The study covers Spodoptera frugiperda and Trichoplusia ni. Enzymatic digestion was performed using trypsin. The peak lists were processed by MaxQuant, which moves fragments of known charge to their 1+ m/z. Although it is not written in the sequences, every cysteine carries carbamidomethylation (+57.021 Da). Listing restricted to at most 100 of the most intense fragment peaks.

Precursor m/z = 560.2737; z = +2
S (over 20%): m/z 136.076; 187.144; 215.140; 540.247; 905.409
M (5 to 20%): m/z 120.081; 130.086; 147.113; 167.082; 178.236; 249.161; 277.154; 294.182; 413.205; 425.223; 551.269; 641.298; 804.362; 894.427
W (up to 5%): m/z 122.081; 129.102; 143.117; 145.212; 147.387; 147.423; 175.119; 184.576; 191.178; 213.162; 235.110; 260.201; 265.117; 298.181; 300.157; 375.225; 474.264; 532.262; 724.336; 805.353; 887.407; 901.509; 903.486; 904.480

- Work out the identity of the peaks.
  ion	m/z
y(1)	147.113
y(2)	294.182
y(3)	425.223
y(4)	540.247
y(5)	641.298
y(6)	804.362
y(7)	905.409
b(2)	215.140
y(1)-H2O	129.102
y(1)-NH3	130.086
y(2)-NH3	277.154
y(7)-H2O	887.407
a(2)	187.144
p-H2O^2+	551.269
int TY	265.117
Imm-F	120.081
Imm-Y	136.076

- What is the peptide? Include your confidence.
  TLTYTN[+0.9840]MFK - confident

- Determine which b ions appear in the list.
  b2.

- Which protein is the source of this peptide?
  DNA-directed RNA polymerase II subunit RPB4 (LOC118268732, A0A2H1UZV5, Spodoptera frugiperda), residues 60 to 68.